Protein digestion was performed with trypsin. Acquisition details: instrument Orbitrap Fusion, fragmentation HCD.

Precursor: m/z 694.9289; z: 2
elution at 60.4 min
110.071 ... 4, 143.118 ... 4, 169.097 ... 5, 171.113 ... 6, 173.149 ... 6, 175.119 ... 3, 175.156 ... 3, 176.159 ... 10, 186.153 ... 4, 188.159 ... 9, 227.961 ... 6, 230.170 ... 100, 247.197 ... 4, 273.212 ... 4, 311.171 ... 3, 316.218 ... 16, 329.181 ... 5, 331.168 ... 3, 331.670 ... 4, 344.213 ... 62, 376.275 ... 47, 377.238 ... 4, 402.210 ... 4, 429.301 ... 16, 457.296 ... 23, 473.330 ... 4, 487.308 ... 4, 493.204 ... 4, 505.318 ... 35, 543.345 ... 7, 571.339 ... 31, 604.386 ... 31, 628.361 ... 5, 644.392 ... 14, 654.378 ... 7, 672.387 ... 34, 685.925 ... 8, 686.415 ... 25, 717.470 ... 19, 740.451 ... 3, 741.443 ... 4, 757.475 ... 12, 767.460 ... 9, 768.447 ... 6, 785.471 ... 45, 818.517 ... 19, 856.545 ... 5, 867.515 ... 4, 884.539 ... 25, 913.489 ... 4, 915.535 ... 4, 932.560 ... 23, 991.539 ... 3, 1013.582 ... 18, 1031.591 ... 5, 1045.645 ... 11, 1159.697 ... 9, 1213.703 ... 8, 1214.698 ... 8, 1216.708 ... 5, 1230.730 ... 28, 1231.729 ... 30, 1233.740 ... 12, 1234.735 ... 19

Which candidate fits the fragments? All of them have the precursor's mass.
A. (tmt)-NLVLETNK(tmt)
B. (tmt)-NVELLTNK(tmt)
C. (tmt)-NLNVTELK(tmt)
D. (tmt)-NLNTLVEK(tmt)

D fits best. Series b and y, matched ions: 6 for A, 4 for B, 8 for C and 14 for D.

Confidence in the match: confident
Peak annotations: 230.170 = intact tag; 311.171 = int. LNT-H2O; 316.218 = a1; 329.181 = int. LNT; 344.213 = b1; 376.275 = y1; 429.301 = a2; 457.296 = b2; 487.308 = y2-H2O; 505.318 = y2; 543.345 = a3; 571.339 = b3; 604.386 = y3; 644.392 = a4; 654.378 = b4-H2O; 672.387 = b4; 685.925 = precursor-H2O++; 686.415 = precursor-NH3++; 717.470 = y4; 757.475 = a5; 767.460 = b5-H2O; 768.447 = b5-NH3; 785.471 = b5; 818.517 = y5; 856.545 = a6; 867.515 = b6-NH3; 884.539 = b6; 915.535 = y6-NH3; 932.560 = y6; 1013.582 = b7; 1045.645 = y7